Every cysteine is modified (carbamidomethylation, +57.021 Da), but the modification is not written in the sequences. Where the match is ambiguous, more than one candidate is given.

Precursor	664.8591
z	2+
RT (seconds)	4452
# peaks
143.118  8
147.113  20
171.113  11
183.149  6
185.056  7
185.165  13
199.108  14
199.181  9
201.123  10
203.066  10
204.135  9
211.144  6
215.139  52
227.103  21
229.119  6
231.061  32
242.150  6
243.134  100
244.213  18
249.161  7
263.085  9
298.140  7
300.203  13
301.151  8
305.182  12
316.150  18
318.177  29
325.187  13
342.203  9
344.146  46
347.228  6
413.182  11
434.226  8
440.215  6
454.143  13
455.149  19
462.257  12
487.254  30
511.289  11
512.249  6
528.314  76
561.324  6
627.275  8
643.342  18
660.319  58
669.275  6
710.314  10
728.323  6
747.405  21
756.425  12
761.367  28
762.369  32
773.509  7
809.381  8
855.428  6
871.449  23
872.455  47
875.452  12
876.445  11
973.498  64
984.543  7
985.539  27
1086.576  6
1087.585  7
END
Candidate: LEIPEWVDTVK (firm)
Mods: none
Molecular formula: C62H97N13O19
Mass error: +1.0 ppm
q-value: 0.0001
Neutral mass: 1327.704 Da
Fragment assignments: y1 = 147.11 | y3 = 347.23 | y4 = 462.26 | y5 = 561.32 | y6 = 747.41 | y7 = 876.45 | y8 = 973.50 | y8^2+ = 487.25 | y9 = 1086.58 | b2 = 243.13 | a2 = 215.14 | internal VDT-H2O = 298.14 | internal VDT = 316.15 | internal PEW = 413.18 | internal PEWV = 512.25 | internal PEWVD = 627.28 | internal PEWVDT = 728.32 | y9 M+1 = 1087.59
Probably mixed in: DDLLDIDPLNGK [z=2] - y2 = 204.14 | b2 = 231.06 | y3 = 318.18 | b3 = 344.15 | y5 = 528.31 | y6 = 643.34 | y7 = 756.43 | y8 = 871.45 | y9 = 984.54

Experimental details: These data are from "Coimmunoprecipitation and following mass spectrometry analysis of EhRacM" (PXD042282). Sample organism: Entamoeba histolytica HM-1:IMSS. Recorded for this sample: strain: HM-1:IMSS; material: trophozoites; genotype: empty vector (pEhEx-HA mock); treatment: DSP crosslinking; medium: BIS medium; extract: anti-HA co-immunoprecipitation eluate. The enzyme used for digestion was trypsin. Which instrument? Orbitrap Fusion Lumos.